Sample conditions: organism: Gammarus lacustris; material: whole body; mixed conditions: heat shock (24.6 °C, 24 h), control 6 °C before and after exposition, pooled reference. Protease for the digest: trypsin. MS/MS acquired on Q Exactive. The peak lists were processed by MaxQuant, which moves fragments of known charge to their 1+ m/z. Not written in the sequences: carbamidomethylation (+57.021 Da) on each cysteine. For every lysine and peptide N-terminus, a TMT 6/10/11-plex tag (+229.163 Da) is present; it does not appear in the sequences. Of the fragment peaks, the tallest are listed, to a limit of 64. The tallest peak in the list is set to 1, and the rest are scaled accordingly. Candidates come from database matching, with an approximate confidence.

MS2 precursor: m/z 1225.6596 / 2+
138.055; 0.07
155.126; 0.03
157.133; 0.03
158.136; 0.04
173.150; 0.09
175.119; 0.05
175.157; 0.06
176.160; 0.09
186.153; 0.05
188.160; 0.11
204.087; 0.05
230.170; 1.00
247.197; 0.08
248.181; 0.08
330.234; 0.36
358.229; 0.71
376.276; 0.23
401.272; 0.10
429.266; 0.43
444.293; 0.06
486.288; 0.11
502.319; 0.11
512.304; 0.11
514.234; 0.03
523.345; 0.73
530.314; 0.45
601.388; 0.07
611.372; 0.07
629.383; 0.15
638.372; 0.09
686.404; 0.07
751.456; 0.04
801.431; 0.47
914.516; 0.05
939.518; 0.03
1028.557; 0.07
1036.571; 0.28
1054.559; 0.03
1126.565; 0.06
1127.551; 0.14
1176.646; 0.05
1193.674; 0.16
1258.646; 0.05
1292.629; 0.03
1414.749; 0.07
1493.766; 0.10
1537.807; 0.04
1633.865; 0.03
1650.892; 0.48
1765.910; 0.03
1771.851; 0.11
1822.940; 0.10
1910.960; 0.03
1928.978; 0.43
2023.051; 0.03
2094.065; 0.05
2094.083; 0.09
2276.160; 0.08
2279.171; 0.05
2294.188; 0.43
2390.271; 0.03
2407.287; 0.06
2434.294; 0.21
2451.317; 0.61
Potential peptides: {"QATVGDINTERPGMLDFK": 0.99}
Mods: only the fixed ones | Elemental formula: C101[13C]8H178N26[15N]2O33S | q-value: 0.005 | Measured neutral mass: 2449.305 Da
Identified fragments: 376.276 y1, 523.345 y2, 638.372 y3, 751.456 y4, 939.518 y6, 1036.571 y7, 358.229 b1, 429.266 b2, 530.314 b3, 629.383 b4, 686.404 b5, 801.431 b6, 914.516 b7, 1028.557 b8, 1258.646 b10, 1414.749 b11, 512.304 b3-H2O, 611.372 b4-H2O, 1910.960 b16-NH3, 330.234 a1, 401.272 a2, 502.319 a3, 601.388 a4, 514.234 PGMLD internal, 230.170 tag ion